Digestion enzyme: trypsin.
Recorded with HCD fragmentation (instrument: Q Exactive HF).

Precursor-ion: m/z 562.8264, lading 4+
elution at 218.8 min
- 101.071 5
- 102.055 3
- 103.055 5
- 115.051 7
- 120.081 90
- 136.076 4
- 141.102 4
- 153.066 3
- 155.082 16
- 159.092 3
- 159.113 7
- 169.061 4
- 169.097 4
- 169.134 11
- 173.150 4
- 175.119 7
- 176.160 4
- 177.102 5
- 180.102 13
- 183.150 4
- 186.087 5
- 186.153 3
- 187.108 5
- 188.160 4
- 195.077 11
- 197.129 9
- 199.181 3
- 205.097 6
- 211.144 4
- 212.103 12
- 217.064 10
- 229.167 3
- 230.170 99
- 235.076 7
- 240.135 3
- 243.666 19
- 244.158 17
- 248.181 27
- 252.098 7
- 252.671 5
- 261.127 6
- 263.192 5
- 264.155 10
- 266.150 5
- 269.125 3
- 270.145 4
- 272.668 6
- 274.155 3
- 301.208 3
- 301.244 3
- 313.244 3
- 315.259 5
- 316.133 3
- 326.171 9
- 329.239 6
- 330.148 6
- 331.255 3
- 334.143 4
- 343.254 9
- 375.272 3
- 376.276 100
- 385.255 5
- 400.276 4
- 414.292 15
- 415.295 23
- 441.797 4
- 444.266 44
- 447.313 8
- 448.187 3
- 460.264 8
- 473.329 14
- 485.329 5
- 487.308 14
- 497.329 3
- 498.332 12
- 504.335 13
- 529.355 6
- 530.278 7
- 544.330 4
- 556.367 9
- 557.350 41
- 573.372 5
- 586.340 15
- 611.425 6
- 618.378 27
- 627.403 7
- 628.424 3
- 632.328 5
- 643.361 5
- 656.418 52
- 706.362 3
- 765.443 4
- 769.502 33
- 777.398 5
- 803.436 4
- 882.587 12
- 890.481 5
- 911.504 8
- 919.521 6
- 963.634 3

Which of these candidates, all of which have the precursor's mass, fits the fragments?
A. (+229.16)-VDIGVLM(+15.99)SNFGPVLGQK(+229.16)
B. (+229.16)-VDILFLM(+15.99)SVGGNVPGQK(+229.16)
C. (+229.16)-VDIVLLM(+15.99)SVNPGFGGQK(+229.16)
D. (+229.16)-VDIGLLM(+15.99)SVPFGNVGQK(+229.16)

(+229.16)-VDIVLLM(+15.99)SVNPGFGGQK(+229.16), choice C.

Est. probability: 0.99
Assigned peaks:
* 376.28 = y1 +K(+229.16)
* 504.34 = y2 +Q
* 252.67 = y2^2
* 618.38 = y4 +GG
* 765.44 = y5 +F
* 919.52 = y7 +PG
* 460.26 = y7^2
* 329.24 = b1 +(+229.16)-V
* 444.27 = b2 +D
* 557.35 = b3 +I
* 656.42 = b4 +V
* 769.50 = b5 +L
* 882.59 = b6 +L
* 487.31 = y2-NH3
* 244.16 = y2-NH3^2
* 544.33 = y3-NH3
* 272.67 = y3-NH3^2
* 301.24 = a1
* 529.36 = a3
* 628.42 = a4
* 115.05 = int(GG)
* 155.08 = int(PG)
* 159.11 = int(SV-CO)
* 169.10 = int(SV-H2O)
* 177.10 = int(GF-CO)
* 186.09 = int(GQ)
* 187.11 = int(SV)
* 205.10 = int(GF)
* 212.10 = int(NP)
* 217.06 = int(M(+15.99)S-H2O)
* 235.08 = int(M(+15.99)S)
* 261.13 = int(LM(+15.99))
* 269.13 = int(NPG)
* 316.13 = int(M(+15.99)SV-H2O)
* 334.14 = int(M(+15.99)SV)
* 448.19 = int(M(+15.99)SVN)
* 101.07 = imm(Q)
* 120.08 = imm(F)
* 230.17 = whole tag